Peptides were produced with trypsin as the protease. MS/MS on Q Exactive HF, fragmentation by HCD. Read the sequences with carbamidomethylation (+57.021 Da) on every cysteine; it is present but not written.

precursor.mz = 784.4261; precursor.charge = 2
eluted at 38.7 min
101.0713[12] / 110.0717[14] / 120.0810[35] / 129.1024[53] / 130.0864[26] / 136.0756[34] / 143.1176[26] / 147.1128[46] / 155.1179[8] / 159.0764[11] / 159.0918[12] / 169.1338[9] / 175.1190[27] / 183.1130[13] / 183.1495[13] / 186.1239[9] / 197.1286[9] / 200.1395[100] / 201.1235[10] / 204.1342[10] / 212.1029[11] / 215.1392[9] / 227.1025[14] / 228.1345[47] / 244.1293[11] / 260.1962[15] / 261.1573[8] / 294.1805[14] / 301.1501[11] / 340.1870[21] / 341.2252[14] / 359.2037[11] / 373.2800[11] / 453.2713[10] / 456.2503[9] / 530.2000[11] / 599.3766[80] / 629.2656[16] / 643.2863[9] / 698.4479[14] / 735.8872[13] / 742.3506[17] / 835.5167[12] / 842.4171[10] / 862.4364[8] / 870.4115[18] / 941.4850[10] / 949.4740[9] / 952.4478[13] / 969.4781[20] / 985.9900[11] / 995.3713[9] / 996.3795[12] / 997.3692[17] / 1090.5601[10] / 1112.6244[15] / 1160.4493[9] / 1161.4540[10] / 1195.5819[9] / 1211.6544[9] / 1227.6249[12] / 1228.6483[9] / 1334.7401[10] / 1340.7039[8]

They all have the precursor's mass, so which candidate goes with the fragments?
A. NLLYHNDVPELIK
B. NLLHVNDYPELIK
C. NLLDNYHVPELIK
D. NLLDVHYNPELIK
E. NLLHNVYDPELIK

C = NLLDNYHVPELIK.

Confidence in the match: 0.99
Marked peaks: 200.1395 a2; 599.3766 y5; 129.1024 y1-H2O; 228.1345 b2; 147.1128 y1; 136.0756 Imm-Y; 130.0864 y1-NH3; 340.1870 internal-PEL; 969.4781 b8; 870.4115 b7; 260.1962 y2; 1112.6244 y9; 110.0717 Imm-H; 698.4479 y6; 227.1025 internal-PE; 952.4478 b8-NH3; 835.5167 y7; 1227.6249 y10; 373.2800 y3; 530.2000 internal-DNYH; 842.4171 a7; 453.2713 internal-PELI; 941.4850 a8; 456.2503 b4; 197.1286 internal-VP; 1195.5819 b10; 169.1338 internal-VP-CO; 1340.7039 y11